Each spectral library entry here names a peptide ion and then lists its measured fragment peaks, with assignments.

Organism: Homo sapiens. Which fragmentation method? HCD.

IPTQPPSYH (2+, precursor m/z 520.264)
(110.072 11) <immonium H>
(120.081 2)
(129.102 2)
(149.045 9)
(156.077 26) <y1>
(167.055 23)
(168.055 5)
(171.113 7) <int(PT-CO)>
(181.097 5) <int(PT-H2O)>
(183.149 8) <a2>
(187.108 2)
(199.108 10) <int(PT)>
(209.092 2)
(211.144 8) <b2>
(212.102 3) <int(TQ-H2O)>
(223.064 5)
(225.042 3)
(230.113 6) <int(TQ)>
(239.095 7)
(244.166 3)
(272.171 2)
(281.051 5)
(282.146 2) <int(PPS)>
(299.061 77)
(300.642 3) <y5 2+>
(301.059 21)
(309.155 21) <int(PTQ-H2O)>
(312.192 3) <b3>
(319.141 3) <y2>
(327.166 12) <int(PTQ)>
(344.976 13)
(346.974 5)
(355.665 5) <y6-H2O 2+>
(359.028 9)
(361.027 3)
(406.182 3)
(415.036 10)
(416.036 13)
(417.034 7)
(417.214 3)
(422.242 2) <b4-H2O>
(440.252 5) <b4>
(445.208 7) <int(PPSY)>
(454.718 3) <y8-H2O 2+>
(455.206 4) <y8-NH3 2+>
(463.218 11)
(463.722 34) <y8 2+>
(464.956 3)
(470.271 3)
(503.224 12) <y4>
(512.282 3)
(571.321 4)
(582.266 3) <y5-H2O>
(600.277 100) <y5>
(710.322 5) <y6-H2O>
(711.313 12) <y6-NH3>
(712.299 5)
(728.339 4) <y6>
(740.330 2)
(771.365 4)
(829.383 12) <y7>
(839.368 4)
(884.465 3)
(926.440 6) <y8>
Confidence in the match: secure